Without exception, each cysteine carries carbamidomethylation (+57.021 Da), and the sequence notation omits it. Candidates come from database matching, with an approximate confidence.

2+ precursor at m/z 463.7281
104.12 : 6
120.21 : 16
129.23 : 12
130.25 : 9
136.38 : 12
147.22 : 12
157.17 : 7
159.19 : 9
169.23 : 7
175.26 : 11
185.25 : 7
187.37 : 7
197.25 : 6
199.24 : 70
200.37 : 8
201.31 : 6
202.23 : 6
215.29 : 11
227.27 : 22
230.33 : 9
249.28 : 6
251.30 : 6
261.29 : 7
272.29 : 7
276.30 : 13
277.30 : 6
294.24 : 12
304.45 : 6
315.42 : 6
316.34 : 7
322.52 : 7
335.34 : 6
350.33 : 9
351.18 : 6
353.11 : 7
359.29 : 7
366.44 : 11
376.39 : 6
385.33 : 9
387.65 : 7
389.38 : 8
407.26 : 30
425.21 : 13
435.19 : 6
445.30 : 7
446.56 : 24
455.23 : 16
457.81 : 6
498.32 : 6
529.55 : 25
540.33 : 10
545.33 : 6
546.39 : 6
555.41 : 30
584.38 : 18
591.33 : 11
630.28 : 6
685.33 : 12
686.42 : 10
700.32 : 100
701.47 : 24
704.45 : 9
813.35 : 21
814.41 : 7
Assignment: LLCDMFK
Match probability: 0.98
PTMs: only the fixed ones | Calculated monoisotopic mass: 925.4401 Da | Precursor mass error: +1.6 ppm | Backbone bonds with an ion: 6 of 6 | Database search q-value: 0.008 | Protein's organism: Mus musculus
Ion assignments: 147.22 is y1, 294.24 is y2, 425.21 is y3, 540.33 is y4, 700.32 is y5, 813.35 is y6, 227.27 is b2, 129.23 is y1-H2O, 276.30 is y2-H2O, 199.24 is a2, 359.29 is a3, 407.26 is y3-H2O or y6^2+, 104.12 is imm. M, 120.21 is imm. F, 701.47 is y5 M+1, 814.41 is y6 M+1

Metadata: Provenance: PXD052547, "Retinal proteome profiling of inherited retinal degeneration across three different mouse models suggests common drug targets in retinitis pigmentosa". The sample is from Mus musculus. Recorded for this sample: material: retina; genotype: RhoP23H/WT heterozygous; health: retinitis pigmentosa model (autosomal dominant). Proteolytic enzyme: trypsin. Fragmentation: HCD; instrument: Orbitrap Fusion Lumos. The fragment scans are low resolution (about ±0.5 m/z).